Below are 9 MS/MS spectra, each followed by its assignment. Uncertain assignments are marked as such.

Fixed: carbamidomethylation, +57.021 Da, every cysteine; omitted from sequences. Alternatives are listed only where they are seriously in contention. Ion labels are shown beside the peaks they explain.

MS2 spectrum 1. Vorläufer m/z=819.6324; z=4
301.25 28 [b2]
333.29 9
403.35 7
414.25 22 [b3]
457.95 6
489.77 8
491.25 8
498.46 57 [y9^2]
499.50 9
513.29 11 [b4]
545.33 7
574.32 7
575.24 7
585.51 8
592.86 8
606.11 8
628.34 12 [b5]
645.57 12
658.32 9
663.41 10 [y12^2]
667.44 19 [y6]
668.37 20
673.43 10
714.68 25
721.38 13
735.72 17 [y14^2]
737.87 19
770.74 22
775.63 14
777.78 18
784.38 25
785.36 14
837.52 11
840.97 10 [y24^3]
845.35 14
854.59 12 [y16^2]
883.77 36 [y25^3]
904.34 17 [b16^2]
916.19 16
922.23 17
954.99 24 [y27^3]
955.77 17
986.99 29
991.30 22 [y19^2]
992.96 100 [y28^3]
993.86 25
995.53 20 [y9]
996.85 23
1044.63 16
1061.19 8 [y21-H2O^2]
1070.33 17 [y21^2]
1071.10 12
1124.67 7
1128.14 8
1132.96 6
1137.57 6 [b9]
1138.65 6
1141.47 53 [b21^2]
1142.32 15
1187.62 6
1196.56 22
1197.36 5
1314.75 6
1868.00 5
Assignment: YHLVDKEHDSAEGSHTSGQSN(+0.98)GRDHQALAK, 85%
Molecular formula: C135H207N45O51
Mass error: +0.5 ppm
Species: Homo sapiens

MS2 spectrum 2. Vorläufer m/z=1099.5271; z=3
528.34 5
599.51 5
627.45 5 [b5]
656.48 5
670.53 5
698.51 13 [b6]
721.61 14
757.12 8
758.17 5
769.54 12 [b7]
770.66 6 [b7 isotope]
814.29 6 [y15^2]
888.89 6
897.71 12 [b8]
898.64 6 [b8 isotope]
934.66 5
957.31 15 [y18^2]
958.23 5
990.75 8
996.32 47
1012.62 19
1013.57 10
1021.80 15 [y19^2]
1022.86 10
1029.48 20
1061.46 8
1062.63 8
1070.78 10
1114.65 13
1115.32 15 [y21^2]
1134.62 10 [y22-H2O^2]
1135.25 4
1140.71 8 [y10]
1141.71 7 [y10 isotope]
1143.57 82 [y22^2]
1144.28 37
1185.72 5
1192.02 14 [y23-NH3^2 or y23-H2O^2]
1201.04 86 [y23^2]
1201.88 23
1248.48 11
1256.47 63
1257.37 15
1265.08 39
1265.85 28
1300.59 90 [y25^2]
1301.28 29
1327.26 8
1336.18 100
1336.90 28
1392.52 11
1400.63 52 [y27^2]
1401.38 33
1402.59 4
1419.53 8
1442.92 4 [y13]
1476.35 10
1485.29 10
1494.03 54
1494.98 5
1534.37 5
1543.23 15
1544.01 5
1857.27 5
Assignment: LVVWEAAQNGADEGTELASNTHN(+0.98)IAQDLSNK, 35% / LVVWEAAQNGADEGTELASNTHNIAQ(+0.98)DLSNK, 25% / LVVWEAAQNGADEGTELASNTHNIAQDLSN(+0.98)K, 15% / LVVWEAAQNGADEGTELASN(+0.98)THNIAQDLSNK, 10%
Same sequence; the site is what is uncertain.
Species: Homo sapiens

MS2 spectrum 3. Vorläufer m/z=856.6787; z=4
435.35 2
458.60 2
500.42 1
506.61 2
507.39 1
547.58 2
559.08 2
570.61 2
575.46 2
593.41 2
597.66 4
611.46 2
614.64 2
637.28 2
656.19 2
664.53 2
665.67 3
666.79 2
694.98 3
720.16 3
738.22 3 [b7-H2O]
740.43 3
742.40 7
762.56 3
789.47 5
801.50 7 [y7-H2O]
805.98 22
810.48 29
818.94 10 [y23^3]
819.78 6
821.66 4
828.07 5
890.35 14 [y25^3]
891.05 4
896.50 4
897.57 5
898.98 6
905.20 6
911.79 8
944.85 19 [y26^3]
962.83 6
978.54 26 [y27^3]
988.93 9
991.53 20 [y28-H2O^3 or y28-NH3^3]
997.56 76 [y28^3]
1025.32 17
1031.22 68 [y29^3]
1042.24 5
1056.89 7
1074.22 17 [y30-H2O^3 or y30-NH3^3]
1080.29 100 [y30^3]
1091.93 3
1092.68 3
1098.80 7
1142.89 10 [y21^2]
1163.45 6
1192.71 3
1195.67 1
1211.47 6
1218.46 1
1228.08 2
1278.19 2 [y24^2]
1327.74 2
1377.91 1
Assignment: GEFTGTYITAVTATSNEIKESPLHGTQ(+0.98)NTINK, 25% / GEFTGTYITAVTATSNEIKESPLHGTQNTIN(+0.98)K, 25% / GEFTGTYITAVTATSNEIKESPLHGTQN(+0.98)TINK, 25% / GEFTGTYITAVTATSN(+0.98)EIKESPLHGTQNTINK, 15%
Same sequence; the site is what is uncertain.
Species: Gallus gallus

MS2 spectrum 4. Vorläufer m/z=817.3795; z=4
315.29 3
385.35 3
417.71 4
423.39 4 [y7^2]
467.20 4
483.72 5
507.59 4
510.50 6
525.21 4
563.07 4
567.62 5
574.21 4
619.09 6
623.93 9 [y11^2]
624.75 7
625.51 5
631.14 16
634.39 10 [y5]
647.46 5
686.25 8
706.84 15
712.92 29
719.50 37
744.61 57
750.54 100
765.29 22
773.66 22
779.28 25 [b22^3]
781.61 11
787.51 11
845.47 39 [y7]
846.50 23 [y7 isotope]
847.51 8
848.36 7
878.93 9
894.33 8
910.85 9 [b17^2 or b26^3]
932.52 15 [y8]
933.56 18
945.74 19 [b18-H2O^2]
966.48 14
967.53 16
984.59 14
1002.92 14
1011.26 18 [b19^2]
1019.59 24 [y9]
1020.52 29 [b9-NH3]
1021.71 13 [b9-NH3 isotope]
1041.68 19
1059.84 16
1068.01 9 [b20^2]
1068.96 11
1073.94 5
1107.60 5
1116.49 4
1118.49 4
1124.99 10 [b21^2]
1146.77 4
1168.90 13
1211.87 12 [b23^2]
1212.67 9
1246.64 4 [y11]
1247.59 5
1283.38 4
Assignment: EQAQIHNTDGPKN(+0.98)GNTNSLNLSSPNPM(+15.99)ENK, 30% / EQ(+0.98)AQIHNTDGPKNGNTNSLNLSSPNPM(+15.99)ENK, 15% / EQAQ(+0.98)IHNTDGPKNGNTNSLNLSSPNPM(+15.99)ENK, 15% / EQAQIHN(+0.98)TDGPKNGNTNSLNLSSPNPM(+15.99)ENK, 10%
Same sequence; the site is what is uncertain.

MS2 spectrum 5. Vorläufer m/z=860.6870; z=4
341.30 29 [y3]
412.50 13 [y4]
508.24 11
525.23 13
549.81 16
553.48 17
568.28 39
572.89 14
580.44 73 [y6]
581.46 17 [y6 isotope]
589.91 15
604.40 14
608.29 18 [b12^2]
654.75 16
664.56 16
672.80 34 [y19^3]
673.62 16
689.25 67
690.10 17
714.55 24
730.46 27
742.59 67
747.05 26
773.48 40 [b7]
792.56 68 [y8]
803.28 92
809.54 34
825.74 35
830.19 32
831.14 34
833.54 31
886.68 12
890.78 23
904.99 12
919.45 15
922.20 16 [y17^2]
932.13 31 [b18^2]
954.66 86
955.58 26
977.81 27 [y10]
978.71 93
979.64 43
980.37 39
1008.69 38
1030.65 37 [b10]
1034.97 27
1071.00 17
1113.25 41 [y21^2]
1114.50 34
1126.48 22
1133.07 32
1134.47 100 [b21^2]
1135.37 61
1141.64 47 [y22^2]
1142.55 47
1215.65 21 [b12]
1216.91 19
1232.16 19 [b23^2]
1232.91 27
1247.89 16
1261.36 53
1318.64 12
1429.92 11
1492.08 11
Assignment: GSIDREDGSLQGPIGN(+0.98)QHIYQPVGKPDPAAPPK, 35% / GSIDREDGSLQGPIGNQ(+0.98)HIYQPVGKPDPAAPPK, 35% / GSIDREDGSLQGPIGNQHIYQ(+0.98)PVGKPDPAAPPK, 10%
Same sequence; the site is what is uncertain.
Species: Homo sapiens

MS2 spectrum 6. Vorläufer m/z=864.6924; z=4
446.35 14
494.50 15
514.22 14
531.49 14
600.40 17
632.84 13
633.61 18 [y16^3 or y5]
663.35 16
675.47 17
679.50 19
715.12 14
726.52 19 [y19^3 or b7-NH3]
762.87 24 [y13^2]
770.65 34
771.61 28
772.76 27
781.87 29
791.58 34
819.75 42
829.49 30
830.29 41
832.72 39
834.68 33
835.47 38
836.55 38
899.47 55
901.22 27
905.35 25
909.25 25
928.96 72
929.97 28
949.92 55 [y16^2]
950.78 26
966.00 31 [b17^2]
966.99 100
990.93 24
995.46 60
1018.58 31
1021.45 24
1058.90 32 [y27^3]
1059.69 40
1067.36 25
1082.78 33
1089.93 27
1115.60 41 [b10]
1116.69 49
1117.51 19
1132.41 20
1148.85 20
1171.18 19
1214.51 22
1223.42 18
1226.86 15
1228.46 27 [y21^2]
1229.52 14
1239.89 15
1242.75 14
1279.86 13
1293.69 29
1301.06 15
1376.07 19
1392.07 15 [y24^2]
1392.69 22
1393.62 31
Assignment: LPANYLAQEDYAAHFLLGLIDDLQHCLVNK isolated at M+1, 65% / LPANYLAQEDYAAHFLLGLIDDLQHCLVN(+0.98)K, 20% / LPANYLAQEDYAAHFLLGLIDDLQ(+0.98)HCLVNK, 5%
The extra dalton could be deamidation or an isotope peak.
Species: Homo sapiens

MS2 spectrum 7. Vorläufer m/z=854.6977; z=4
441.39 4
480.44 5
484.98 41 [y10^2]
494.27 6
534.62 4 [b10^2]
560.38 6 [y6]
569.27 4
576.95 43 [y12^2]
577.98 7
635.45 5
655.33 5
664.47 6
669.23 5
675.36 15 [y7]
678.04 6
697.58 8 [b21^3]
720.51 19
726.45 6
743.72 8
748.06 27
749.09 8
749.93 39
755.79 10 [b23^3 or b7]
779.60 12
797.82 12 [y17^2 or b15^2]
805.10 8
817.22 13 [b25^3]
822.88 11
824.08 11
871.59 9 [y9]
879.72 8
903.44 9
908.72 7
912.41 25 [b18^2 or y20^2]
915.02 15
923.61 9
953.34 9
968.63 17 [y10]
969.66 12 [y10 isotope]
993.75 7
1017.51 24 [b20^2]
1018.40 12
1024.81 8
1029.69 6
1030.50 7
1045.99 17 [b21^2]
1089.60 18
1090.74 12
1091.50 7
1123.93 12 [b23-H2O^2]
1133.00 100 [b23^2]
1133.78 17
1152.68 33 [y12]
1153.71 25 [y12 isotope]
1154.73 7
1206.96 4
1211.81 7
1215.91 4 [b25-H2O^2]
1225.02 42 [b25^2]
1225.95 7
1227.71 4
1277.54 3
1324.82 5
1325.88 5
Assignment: TKVPEVTKPSLSQPTAASPIGSSPSPPVN(+0.98)GGNNAK, 80%

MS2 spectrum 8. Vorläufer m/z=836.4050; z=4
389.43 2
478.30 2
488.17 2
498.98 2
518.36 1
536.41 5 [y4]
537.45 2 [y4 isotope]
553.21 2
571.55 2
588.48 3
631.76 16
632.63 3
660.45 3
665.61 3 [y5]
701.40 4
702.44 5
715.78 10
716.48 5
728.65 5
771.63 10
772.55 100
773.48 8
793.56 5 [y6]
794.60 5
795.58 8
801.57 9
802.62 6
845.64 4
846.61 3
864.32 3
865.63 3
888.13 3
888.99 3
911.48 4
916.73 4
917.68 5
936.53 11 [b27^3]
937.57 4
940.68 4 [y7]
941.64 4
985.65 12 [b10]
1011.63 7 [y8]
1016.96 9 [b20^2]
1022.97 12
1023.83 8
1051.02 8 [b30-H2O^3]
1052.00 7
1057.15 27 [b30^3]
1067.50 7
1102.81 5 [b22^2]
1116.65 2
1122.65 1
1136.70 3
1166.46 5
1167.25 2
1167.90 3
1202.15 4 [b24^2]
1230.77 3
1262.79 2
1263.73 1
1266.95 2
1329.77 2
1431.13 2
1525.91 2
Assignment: FLSGTSPHGTN(+0.98)QHSPQVGPTATQAM(+15.99)QEFLTR, 45% / FLSGTSPHGTNQ(+0.98)HSPQVGPTATQAM(+15.99)QEFLTR, 20% / FLSGTSPHGTNQHSPQ(+0.98)VGPTATQAM(+15.99)QEFLTR, 20%
Species: Homo sapiens

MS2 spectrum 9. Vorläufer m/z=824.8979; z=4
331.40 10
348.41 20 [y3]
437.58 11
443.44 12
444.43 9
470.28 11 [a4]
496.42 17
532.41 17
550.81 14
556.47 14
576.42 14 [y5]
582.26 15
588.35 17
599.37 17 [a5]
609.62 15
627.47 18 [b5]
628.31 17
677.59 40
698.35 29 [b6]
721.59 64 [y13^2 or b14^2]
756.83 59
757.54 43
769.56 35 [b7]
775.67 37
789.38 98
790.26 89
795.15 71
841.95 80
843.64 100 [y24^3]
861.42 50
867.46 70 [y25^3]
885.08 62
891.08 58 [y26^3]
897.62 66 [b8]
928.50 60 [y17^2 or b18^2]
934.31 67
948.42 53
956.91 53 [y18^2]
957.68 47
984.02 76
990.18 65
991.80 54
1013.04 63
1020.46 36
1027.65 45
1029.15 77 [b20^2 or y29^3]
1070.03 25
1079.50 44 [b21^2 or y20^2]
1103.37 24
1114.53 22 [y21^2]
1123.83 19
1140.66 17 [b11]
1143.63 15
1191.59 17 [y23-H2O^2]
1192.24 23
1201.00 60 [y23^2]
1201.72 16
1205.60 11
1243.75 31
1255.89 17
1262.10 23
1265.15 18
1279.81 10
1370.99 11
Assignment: LVVWEAAQN(+0.98)GADEGTELASNTHNIAQDLSNK, 80% / LVVWEAAQ(+0.98)NGADEGTELASNTHNIAQDLSNK, 5%
Same sequence; the site is what is uncertain.
Species: Homo sapiens

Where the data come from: Origin (species): Homo sapiens. The proteins were cleaved with trypsin. Instrument = LTQ Orbitrap Velos. Fragment tolerance: 0.5 m/z.